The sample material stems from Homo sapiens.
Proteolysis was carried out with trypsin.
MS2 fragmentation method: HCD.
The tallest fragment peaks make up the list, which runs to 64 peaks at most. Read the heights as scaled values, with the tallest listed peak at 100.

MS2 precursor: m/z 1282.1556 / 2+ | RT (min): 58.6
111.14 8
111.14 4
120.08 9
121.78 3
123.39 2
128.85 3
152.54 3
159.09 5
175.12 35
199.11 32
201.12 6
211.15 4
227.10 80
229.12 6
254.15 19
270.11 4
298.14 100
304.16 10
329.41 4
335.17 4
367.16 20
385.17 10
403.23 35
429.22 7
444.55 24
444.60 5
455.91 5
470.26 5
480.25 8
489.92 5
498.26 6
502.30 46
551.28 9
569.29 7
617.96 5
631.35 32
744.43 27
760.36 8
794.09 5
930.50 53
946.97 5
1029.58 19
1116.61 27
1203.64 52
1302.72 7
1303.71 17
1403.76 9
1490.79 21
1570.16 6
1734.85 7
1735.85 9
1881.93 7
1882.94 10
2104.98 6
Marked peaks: 120.08 imm(F); 159.09 imm(W); 175.12 y1+; 199.11 int(PE-CO); 201.12 int(SL); 211.15 int(LP); 227.10 int(PE); 229.12 int(EV); 298.14 int(PEA); 304.16 y2+; 385.17 int(PEAS); 403.23 y3+; 429.22 int(WLE); 498.26 int(PEASL); 502.30 y4+; 551.28 b6-H2O+; 569.29 b6+; 631.35 y5+; 744.43 y6+; 930.50 y7+; 1029.58 y8+; 1116.61 y9+; 1203.64 y10+; 1302.72 y11+; 1403.76 y12+; 1490.79 y13+; 1734.85 y15+; 1735.85 y15+ M+1; 1881.93 y16+; 1882.94 y16+ M+1
Proposed sequence: ALPEASLFDESTVSSVWLEVVER, probability 85% / ALPESALFDESTVSSVWLEVVER, probability 10%
The peaks leave doubt about the order of one residue pair.
Modifications: none; Calculated monoisotopic mass: 2562.2853 Da; Precursor error: +4.4 ppm; Explained intensity: 79%; Backbone bonds with an ion: 16 of 22; Source protein: E3 ubiquitin-protein ligase HERC2 (HERC2, O95714); Residues: 234-256; Protein's organism: Homo sapiens; Precursor neutral mass: 2562.297 Da